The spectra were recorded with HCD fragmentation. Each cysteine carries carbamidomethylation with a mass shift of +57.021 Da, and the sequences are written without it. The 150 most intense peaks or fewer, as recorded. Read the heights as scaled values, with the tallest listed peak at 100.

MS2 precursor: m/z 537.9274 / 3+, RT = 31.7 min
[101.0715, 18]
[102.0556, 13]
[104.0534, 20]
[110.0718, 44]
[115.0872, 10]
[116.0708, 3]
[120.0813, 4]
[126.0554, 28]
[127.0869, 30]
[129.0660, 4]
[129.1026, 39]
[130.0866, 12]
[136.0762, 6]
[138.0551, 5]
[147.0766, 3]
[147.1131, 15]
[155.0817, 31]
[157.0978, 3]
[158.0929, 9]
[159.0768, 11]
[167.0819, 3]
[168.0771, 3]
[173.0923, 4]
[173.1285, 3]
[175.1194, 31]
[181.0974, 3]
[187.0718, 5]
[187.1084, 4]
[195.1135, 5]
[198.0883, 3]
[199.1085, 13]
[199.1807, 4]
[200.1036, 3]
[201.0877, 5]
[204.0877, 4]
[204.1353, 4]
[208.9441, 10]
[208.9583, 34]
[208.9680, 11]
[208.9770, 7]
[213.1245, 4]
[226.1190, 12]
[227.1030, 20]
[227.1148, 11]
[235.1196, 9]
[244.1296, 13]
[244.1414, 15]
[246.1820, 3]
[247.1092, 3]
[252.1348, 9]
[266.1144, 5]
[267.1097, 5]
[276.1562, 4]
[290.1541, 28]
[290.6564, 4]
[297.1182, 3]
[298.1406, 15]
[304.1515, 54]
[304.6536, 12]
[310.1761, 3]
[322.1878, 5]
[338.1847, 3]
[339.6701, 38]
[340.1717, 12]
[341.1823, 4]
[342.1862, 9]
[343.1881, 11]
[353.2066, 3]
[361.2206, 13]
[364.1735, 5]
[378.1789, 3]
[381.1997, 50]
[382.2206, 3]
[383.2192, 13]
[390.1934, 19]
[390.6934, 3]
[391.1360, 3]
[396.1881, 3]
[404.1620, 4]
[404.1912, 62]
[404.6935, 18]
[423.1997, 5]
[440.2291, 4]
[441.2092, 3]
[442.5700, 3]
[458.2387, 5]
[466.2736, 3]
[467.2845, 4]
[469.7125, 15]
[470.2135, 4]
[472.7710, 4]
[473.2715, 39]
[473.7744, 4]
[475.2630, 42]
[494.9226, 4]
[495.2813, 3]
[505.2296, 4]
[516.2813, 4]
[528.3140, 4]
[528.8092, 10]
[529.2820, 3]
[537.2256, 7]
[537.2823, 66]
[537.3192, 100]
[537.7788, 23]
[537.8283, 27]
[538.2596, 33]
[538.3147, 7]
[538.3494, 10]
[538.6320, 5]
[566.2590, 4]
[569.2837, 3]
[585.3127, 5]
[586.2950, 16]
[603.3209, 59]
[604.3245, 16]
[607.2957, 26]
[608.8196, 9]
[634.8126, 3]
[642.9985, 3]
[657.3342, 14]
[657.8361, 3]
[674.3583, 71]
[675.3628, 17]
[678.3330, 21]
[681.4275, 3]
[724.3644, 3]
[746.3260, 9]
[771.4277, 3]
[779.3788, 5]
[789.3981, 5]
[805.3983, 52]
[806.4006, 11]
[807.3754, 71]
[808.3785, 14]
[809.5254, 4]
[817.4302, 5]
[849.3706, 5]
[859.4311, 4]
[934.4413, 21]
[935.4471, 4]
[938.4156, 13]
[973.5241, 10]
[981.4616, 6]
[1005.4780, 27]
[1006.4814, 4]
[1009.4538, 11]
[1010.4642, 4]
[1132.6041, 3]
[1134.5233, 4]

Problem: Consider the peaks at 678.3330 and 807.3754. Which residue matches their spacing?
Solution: Gap 129.0424: glutamate (E), residue mass 129.0426.

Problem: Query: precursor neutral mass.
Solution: Mass (neutral) 1610.760 Da, computed as (m/z − 1.00728) × 3.

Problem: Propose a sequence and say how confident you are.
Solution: SRHPEAEMAQNSVR
Confidence: 0.99
Competing matches: none in contention

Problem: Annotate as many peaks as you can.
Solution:
y(1) 175.1194
y(3) 361.2206
y(4) 475.2630
y(5) 603.3209
y(6) 674.3583
y(7) 805.3983
y(8) 934.4413
y(9) 1005.4780
y(10) 1134.5233
b(2) 244.1414
b(3) 381.1997
b(5) 607.2957
b(5)²⁺ 304.1515
b(6) 678.3330
b(6)²⁺ 339.6701
b(7) 807.3754
b(7)²⁺ 404.1912
b(8) 938.4156
b(8)²⁺ 469.7125
b(9) 1009.4538
b(9)²⁺ 505.2296
y(1)-NH3 158.0929
y(4)-NH3 458.2387
y(5)-H2O 585.3127
y(5)-NH3 586.2950
y(6)-NH3 657.3342
b(2)-NH3 227.1148
b(3)-NH3 364.1735
a(3) 353.2066
a(7) 779.3788
a(9) 981.4616
int(EA-CO) 173.0923
int(SV) 187.1084
int(PE-CO) 199.1085
int(AQ) 200.1036
int(EA) 201.0877
int(PE) 227.1030
int(HP) 235.1196
int(PEA) 298.1406
imm Q 101.0715
imm E 102.0556
imm M 104.0534
imm H 110.0718
b(5)²⁺ 13C 304.6536
b(6)²⁺ 13C 340.1717
b(7)²⁺ 13C 404.6935
b(8)²⁺ 13C 470.2135
y(5) 13C 604.3245
y(6) 13C 675.3628
y(7) 13C 806.4006
b(7) 13C 808.3785
y(8) 13C 935.4471
y(9) 13C 1006.4814
b(9) 13C 1010.4642

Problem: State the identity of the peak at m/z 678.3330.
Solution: The identity of the m/z 678.3330 peak is b(6): the first 6 residues (SRHPEA), charge 1+.

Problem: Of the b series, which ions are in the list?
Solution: b2, b3, b5, b6, b7, b8 and b9.